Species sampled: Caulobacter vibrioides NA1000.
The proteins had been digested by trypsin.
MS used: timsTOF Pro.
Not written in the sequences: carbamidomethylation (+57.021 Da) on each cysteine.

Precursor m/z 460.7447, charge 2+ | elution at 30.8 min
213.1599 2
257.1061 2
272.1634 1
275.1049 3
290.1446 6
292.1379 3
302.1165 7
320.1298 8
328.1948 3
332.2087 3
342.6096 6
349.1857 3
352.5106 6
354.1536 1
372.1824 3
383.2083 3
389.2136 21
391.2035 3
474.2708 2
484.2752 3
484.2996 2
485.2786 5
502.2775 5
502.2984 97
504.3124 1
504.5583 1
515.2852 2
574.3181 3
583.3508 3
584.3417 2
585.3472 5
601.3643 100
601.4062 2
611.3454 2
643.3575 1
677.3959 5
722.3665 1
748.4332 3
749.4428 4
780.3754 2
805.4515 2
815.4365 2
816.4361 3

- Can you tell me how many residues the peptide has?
  The peptide is 8 residues long.

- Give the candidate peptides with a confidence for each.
  DGFVIVDR, 99%

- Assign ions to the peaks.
  internal VI (213.1599); y2 (290.1446); b3-H2O (302.1165); y3-NH3 (372.1824); y3 (389.2136); y4 (502.2984); y5-H2O (583.3508); y5-NH3 (584.3417); y5 (601.3643); y6 (748.4332); y7 (805.4515)

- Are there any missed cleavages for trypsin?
  There are none.